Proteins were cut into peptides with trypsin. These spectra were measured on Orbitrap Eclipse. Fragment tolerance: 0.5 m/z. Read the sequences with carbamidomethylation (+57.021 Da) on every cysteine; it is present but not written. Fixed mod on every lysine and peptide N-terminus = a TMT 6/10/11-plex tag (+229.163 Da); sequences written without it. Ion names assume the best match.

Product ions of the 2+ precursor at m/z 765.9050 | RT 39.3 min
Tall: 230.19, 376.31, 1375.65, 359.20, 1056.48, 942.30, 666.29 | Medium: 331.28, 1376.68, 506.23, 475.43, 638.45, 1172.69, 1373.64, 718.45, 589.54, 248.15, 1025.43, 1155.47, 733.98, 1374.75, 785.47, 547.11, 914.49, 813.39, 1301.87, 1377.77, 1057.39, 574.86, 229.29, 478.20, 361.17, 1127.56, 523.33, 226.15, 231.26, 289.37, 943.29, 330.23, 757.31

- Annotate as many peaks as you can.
  331.28 a1, 359.20 b1, 376.31 y1, 475.43 y2, 478.20 a2, 506.23 b2, 589.54 y3, 638.45 a3, 666.29 b3, 718.45 y4, 785.47 a4, 813.39 b4, 914.49 a5, 942.30 b5, 943.29 b5 M+1, 1025.43 y6, 1056.48 b6, 1057.39 b6 M+1, 1127.56 a7, 1155.47 b7, 1172.69 y7

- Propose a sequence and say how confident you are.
  - EFCFENVK (confidence 99%)

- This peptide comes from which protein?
  Type II inositol 1,4,5-trisphosphate 5-phosphatase (Inpp5b, Q8K337), residues 676 to 683.

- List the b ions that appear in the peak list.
  b1, b2, b3, b4, b5, b6 and b7.

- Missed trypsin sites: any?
  No missed sites.